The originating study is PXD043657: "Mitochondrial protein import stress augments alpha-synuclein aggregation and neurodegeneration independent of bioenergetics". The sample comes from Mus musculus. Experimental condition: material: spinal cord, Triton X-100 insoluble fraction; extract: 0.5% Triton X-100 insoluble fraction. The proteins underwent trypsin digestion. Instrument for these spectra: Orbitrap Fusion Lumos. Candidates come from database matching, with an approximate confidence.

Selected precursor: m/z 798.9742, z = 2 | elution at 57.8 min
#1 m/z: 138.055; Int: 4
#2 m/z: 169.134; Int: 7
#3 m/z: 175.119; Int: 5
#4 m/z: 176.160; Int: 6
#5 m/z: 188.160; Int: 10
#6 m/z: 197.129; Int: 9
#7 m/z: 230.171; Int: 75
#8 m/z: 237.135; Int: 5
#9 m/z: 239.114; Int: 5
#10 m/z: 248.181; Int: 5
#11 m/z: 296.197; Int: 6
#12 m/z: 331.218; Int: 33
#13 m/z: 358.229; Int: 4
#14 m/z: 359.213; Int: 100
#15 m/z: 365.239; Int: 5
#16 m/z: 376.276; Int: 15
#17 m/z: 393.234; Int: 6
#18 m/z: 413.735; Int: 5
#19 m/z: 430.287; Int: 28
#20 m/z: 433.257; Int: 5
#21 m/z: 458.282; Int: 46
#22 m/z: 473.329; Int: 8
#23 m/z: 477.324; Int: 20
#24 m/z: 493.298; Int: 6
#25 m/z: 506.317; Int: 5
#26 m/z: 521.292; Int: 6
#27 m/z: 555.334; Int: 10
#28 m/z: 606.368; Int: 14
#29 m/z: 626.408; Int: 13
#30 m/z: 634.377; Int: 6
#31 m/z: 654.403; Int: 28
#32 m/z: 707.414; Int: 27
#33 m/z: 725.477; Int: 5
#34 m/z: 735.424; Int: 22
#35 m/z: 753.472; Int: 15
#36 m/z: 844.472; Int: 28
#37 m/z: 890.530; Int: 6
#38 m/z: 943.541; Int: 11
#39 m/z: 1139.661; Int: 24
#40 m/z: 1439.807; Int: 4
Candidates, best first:
- [TMT6plex]-EVPVVHTETK[TMT6plex], probability 99%
Modified residues: a TMT 6/10/11-plex tag on the N-terminus and a TMT 6/10/11-plex tag on K10 | Error: +3.1 ppm | Share of listed intensity explained: 84% | Cleavages seen: 9 of 9 | Source protein: Band 4.1-like protein 3 (Epb41l3, Q9WV92) | Protein positions: 816-825 | Taxon: Mus musculus | Neutral mass: 1595.934 Da | Stretches of unproven order: none
Ions assigned: 376.28 [y1], 477.32 [y2], 606.37 [y3], 707.41 [y4], 844.47 [y5], 943.54 [y6], 1139.66 [y8], 359.21 [b1], 458.28 [b2], 555.33 [b3], 654.40 [b4], 753.47 [b5], 890.53 [b6], 413.74 [y5-18(2+)], 331.22 [a1], 430.29 [a2], 626.41 [a4], 725.48 [a5], 169.13 [VP-28 internal], 197.13 [VP internal], 237.14 [VH internal], 239.11 [HT internal], 296.20 [VPV internal], 433.26 [PVVH internal], 230.17 [whole tag]